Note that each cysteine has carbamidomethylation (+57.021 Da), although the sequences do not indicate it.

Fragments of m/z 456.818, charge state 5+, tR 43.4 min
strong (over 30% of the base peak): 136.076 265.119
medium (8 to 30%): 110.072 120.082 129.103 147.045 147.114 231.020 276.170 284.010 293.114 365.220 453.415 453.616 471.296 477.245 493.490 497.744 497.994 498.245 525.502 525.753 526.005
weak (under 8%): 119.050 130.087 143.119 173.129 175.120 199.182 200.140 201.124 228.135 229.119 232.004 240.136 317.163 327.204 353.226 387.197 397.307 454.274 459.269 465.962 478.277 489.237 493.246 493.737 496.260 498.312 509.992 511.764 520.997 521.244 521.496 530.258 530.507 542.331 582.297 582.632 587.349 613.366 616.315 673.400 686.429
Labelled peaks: 147.114 is y1 +K; 365.220 is y3 +AF; 496.260 is y4 +M; 317.163 is y5++ +H; 511.764 is y8++ +FLE; 387.197 is y9+++ +H; 582.297 is y15+++; 293.114 is b2 +YE; 129.103 is y1-H2O; 130.087 is y1-NH3; 276.170 is y2-H2O; 265.119 is a2; 453.415 is p-NH3^5; 110.072 is imm H; 120.082 is imm F; 136.076 is imm Y; 453.616 is p-NH3^5 isotope; 582.632 is y15+++ isotope
Hits:
1. YENEKNNGTAHFLEHMAFK	0.90
Modifications: none
Monoisotopic mass: 2279.0430 Da
Share of listed intensity explained: 44%
Bonds covered: 8 of 18
From protein: Mitochondrial-processing peptidase subunit beta (PMPCB, O75439)
Residues: 91-109
Organism: Homo sapiens
Precursor neutral mass: 2279.054 Da

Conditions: Source organism: Homo sapiens. Digestion enzyme: trypsin. Fragmentation type: HCD.